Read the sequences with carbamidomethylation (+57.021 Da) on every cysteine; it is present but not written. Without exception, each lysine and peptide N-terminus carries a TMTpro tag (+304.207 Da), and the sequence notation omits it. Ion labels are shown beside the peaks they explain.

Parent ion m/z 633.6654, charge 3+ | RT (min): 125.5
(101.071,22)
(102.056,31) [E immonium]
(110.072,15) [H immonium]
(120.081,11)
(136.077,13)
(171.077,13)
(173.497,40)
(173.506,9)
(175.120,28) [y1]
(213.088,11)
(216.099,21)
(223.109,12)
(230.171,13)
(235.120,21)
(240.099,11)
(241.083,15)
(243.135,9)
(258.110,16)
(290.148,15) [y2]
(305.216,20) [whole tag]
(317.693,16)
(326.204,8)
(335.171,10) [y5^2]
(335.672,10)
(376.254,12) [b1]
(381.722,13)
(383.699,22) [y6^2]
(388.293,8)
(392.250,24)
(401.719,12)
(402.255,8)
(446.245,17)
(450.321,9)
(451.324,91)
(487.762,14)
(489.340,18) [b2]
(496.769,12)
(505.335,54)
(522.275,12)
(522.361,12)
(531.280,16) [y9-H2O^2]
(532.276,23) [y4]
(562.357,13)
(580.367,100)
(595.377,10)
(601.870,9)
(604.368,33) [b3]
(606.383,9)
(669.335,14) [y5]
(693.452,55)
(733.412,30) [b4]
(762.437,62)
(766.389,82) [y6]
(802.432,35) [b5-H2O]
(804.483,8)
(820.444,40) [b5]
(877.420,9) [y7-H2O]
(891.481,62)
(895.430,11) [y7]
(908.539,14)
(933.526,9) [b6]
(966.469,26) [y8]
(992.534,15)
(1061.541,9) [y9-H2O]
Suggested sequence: ALDESLAEPHLEDR, very strong
Mods: only the fixed ones
Molecular formula: C75[13C]7H132N20[15N]2O29
Calculated monoisotopic mass: 1897.9706 Da
Mass error: +2.0 ppm
Bonds covered: 12 of 13
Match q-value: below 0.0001
From protein: Protein PML (Pml, Q60953)
Residues: 605-618
Neutral mass: 1897.974 Da
Order not shown by the fragments: L11-E12
Probably co-isolated: SLEQETSQLEK, 3+, precursor 634.03. Ions: y1 at 451.324, b2 at 505.335, y2 at 580.367, y3 at 693.452, b4 at 762.437, b5 at 891.481, y5 at 908.539, b6 at 992.534

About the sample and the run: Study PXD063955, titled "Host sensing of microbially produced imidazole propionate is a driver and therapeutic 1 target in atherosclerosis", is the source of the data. Organism of origin: Mus musculus. The protein sample was treated with trypsin for digestion. Instrument: Orbitrap Fusion, HCD.